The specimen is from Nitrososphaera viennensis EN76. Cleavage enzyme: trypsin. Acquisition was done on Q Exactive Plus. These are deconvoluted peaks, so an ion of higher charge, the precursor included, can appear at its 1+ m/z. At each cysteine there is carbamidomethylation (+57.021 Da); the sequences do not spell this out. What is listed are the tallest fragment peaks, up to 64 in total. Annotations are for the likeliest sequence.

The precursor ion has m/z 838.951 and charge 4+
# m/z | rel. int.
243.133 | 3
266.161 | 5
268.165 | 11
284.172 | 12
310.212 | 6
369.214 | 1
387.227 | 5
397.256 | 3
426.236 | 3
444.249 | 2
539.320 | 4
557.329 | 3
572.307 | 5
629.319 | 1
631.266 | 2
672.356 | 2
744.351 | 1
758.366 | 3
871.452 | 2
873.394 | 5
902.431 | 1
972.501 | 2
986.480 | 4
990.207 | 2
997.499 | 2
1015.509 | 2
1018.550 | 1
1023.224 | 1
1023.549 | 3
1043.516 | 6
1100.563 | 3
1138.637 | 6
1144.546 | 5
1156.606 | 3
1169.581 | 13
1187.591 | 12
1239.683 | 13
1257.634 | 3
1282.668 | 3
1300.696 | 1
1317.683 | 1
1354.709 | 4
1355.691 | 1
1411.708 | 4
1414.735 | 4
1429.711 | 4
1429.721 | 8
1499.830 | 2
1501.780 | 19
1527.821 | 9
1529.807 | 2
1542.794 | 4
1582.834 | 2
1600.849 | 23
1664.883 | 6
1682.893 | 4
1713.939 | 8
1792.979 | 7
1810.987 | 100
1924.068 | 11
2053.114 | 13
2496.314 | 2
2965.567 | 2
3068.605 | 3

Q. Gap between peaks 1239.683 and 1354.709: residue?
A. The match is aspartate (D): gap 115.026, residue mass 115.027.

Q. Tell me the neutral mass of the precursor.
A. Subtract 1.00728 from the m/z and multiply the result by 4: 3351.775 Da.

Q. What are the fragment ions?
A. y2 (284.172), y3 (397.256), y9 (1138.637), y10 (1239.683), y11 (1354.709), y12 (1501.780), y13 (1600.849), y14 (1713.939), y15 (1810.987), y16 (1924.068), y17 (2053.114), y22 (2496.314), b4 (387.227), b5 (444.249), b6 (557.329), b7 (672.356), b10 (972.501), b12 (1100.563), b13 (1187.591), b15 (1429.721), b16 (1542.794), b23++ (1156.606), y2-H2O (266.161), y13-H2O (1582.834), y15-H2O (1792.979), y17-NH3++ (1018.550), b3-H2O (268.165), b4-H2O (369.214), b5-H2O (426.236), b6-H2O (539.320), b13-H2O (1169.581), b14-H2O (1282.668), b15-H2O (1411.708), int. IE (243.133), int. PIV (310.212), int. PIVFD (572.307)

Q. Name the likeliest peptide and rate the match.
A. ATITGIDGKDAGSIELPIVFDTPYRPEVIHK
How sure: very strong

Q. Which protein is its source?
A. 50S ribosomal protein L4p (rpl4p, A0A060HNB3), residues 8 to 38.

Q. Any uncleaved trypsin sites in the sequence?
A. Yes; the enzyme missed 1, after K9.

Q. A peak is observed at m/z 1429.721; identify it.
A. m/z 1429.721 represents b15, namely the first 15 residues (ATITGIDGKDAGSIE), charge 1+.